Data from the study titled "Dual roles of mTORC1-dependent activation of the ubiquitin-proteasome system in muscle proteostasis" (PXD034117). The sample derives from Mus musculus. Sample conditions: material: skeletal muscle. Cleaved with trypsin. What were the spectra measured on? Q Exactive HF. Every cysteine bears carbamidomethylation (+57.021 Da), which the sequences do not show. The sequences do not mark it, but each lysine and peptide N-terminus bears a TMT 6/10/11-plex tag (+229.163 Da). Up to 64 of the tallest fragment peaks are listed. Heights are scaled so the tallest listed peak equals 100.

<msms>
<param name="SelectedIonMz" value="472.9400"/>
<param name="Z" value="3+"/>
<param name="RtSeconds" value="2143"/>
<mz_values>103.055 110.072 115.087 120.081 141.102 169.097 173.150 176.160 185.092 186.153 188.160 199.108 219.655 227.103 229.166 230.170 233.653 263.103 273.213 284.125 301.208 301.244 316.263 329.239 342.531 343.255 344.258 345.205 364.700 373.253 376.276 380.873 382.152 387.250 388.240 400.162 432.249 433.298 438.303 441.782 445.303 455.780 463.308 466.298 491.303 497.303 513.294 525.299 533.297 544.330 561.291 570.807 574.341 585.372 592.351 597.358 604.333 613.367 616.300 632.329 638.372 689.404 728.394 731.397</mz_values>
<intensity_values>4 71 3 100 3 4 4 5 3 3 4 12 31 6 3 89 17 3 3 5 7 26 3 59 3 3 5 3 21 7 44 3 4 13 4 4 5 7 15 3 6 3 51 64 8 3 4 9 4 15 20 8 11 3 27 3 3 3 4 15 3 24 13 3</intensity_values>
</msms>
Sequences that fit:
#1 VHFDPESK [probable, 90%]
Modifications: only the fixed ones
Chemical formula: C59[13C]8H103N13[15N]2O18
Theoretical neutral mass: 1415.7815 Da
Precursor mass error: +11.8 ppm
Bond coverage: 7 of 7
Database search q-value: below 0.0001
From protein: Elongation factor G, mitochondrial (Gfm1, Q8K0D5)
Position in protein: 482-489
Protein's organism: Mus musculus
Order taken from the database: none
Fragment ions: 110.072: imm H | 120.081: imm F | 199.108: PE-28 internal | 227.103: PE internal | 230.170: cleaved tag | 233.653: b(2)^2+ | 263.103: FD internal | 301.244: a(1) | 329.239: b(1) | 345.205: y(4)^2+ | 364.700: b(4)^2+ | 376.276: y(1) | 400.162: HFD internal | 438.303: a(2) | 463.308: y(2) | 466.298: b(2) | 574.341: y(3)-18 | 585.372: a(3) | 592.351: y(3) | 613.367: b(3) | 689.404: y(4) | 728.394: b(4)